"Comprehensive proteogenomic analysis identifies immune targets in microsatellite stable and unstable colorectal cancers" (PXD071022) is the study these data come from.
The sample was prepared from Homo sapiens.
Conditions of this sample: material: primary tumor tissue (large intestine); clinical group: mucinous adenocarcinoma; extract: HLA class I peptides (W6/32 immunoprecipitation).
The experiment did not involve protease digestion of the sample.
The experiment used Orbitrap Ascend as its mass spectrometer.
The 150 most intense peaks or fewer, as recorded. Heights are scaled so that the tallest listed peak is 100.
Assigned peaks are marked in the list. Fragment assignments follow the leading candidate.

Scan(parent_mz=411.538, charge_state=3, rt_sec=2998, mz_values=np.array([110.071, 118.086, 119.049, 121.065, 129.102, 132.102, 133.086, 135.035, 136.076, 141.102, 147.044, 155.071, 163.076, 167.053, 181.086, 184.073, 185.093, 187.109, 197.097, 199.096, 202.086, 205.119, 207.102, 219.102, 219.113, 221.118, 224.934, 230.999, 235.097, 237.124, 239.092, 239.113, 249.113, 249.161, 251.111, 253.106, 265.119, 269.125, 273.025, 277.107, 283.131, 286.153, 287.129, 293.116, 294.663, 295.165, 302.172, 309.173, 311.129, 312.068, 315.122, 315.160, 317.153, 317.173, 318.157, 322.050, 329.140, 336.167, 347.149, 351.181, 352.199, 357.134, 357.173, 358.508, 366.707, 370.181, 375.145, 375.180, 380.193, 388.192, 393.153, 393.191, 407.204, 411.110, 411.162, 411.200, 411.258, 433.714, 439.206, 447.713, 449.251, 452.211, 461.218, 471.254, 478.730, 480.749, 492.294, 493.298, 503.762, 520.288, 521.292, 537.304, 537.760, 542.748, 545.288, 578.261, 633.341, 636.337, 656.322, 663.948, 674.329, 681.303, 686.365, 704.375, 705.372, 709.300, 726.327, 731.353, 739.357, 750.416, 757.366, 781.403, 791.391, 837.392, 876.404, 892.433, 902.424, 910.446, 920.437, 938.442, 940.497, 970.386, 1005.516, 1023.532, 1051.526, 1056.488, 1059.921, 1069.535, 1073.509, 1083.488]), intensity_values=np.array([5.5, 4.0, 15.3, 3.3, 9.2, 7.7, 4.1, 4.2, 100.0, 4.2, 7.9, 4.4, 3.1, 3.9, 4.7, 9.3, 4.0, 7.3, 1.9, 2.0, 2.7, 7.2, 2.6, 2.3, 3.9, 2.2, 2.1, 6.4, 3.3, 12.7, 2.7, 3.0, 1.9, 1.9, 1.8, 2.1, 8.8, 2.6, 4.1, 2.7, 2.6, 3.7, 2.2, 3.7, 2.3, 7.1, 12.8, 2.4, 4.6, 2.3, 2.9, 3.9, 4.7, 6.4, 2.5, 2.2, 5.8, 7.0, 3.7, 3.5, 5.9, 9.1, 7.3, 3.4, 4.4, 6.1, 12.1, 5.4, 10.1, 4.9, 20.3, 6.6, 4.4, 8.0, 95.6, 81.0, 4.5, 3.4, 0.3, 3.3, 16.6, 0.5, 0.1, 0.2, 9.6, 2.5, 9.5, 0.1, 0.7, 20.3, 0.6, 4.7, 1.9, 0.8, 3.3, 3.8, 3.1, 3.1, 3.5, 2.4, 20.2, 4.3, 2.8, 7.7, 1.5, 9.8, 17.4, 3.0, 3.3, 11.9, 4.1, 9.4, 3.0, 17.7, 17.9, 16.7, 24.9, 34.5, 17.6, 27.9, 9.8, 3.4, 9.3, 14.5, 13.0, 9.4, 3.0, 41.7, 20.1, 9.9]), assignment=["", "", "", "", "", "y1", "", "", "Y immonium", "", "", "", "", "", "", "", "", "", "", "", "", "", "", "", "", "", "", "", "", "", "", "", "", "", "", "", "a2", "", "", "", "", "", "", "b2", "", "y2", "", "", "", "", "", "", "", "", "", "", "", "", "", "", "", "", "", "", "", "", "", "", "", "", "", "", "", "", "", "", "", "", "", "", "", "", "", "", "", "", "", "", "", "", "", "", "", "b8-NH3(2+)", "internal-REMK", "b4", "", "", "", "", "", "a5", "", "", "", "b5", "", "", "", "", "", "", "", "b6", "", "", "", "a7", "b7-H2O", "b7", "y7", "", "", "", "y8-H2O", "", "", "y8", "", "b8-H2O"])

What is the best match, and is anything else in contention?
YEREMKTYI (very high, 99%)

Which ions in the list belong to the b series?
b2, b4, b5, b6 and b7.

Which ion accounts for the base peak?
What appears at m/z 136.076 is Y immonium, namely the immonium ion of tyrosine.

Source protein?
High mobility group protein B1 (HMGB1, P09429), residues 71 to 79 (shared; other genes: 1).